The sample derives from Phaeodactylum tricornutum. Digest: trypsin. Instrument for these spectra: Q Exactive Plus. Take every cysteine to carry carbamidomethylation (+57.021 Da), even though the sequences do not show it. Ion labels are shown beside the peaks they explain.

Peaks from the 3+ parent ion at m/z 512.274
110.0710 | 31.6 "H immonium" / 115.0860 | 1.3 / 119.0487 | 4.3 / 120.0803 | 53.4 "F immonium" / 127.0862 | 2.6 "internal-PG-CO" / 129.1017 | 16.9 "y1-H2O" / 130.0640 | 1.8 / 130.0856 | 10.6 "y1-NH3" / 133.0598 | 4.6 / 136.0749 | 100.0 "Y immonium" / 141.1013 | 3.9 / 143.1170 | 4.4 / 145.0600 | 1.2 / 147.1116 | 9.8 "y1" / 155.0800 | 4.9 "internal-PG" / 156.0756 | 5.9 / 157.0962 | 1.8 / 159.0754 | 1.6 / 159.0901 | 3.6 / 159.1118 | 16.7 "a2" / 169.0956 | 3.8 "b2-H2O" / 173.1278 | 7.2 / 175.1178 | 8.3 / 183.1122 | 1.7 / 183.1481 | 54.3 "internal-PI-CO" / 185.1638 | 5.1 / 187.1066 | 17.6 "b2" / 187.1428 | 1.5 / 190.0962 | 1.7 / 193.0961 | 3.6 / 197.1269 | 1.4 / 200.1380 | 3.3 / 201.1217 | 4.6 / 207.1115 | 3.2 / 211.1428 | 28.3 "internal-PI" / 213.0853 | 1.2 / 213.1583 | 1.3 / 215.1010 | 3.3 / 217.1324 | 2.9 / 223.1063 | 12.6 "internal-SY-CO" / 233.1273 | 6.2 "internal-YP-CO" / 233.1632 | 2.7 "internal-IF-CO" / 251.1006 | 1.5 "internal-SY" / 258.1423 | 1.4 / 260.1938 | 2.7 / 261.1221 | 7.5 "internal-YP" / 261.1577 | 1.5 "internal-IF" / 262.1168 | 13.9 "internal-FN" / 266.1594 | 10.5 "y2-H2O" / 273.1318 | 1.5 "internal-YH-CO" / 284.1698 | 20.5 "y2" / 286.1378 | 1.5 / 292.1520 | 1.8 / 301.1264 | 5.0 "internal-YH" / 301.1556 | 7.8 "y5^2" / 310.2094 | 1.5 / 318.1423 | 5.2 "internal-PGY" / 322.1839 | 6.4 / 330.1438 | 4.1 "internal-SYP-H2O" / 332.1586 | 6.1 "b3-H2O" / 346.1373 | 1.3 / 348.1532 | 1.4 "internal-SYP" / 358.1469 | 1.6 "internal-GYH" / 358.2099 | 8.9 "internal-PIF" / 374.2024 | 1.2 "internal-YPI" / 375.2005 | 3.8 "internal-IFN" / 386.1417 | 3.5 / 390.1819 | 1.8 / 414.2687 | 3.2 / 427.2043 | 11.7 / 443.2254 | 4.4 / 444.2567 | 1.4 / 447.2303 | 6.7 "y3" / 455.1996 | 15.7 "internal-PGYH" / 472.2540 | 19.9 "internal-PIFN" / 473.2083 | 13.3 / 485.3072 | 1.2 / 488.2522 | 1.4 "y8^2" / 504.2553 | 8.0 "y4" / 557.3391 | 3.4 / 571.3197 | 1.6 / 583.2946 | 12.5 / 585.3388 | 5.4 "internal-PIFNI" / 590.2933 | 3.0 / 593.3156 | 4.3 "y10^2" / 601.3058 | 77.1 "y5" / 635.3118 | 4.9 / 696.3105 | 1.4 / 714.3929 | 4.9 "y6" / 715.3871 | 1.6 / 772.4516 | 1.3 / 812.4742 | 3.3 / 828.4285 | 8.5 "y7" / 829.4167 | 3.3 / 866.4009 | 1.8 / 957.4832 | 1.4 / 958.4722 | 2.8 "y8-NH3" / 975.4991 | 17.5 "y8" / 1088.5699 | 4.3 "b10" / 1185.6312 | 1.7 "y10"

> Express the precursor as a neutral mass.
By the relation M = (m/z − 1.00728) × 3, M is 1533.800 Da.

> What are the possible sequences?
VSYPIFNIPGYHK
ID confidence: near certain

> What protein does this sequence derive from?
phosphoenolpyruvate carboxykinase (ATP) (ptpepck, F1SXA3), residues 404 to 416.